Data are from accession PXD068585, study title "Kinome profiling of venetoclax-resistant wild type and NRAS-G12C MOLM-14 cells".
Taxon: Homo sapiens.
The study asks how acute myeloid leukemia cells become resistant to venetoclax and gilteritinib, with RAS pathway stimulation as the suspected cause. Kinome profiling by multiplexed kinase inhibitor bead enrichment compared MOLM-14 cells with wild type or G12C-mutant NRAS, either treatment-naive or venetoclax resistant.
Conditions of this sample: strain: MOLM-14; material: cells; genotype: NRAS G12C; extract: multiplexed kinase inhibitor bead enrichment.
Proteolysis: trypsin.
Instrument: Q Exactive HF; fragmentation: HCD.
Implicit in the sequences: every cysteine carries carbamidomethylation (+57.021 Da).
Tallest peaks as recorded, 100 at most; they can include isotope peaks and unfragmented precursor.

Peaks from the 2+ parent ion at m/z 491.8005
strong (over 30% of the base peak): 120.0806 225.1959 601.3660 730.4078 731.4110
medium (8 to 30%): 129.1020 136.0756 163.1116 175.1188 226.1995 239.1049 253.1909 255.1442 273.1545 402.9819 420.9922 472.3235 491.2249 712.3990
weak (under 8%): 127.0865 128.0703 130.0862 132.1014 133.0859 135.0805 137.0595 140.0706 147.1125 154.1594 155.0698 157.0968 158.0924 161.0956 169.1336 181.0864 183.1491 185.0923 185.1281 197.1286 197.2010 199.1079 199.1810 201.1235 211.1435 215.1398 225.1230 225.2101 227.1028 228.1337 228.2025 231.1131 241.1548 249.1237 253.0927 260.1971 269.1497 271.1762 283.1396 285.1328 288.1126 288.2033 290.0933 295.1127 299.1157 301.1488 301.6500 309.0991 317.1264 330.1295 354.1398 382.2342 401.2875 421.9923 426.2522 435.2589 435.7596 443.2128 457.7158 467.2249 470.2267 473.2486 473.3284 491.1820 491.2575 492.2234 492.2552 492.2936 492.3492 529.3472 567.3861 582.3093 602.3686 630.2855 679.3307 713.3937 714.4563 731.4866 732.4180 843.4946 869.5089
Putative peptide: [Delta:H(2)C(2)]-LLEEALLR
Match confidence: 0.80
Close rivals: something else, probability 0.20
Precursor neutral mass: 981.586 Da
Peak assignments: 175.1188 is y1, 288.2033 is y2, 401.2875 is y3, 472.3235 is y4, 601.3660 is y5, 730.4078 is y6, 843.4946 is y7, 253.1909 is b2, 382.2342 is b3, 582.3093 is b5, 158.0924 is y1-NH3, 271.1762 is y2-NH3, 712.3990 is y6-H2O, 225.1959 is a2, 185.1281 is AL internal, 330.1295 is EEA internal, 443.2128 is LEEA internal, 226.1995 is a2 M+1, 473.3284 is y4 M+1, 602.3686 is y5 M+1, 731.4110 is y6 M+1, 732.4180 is y6 M+2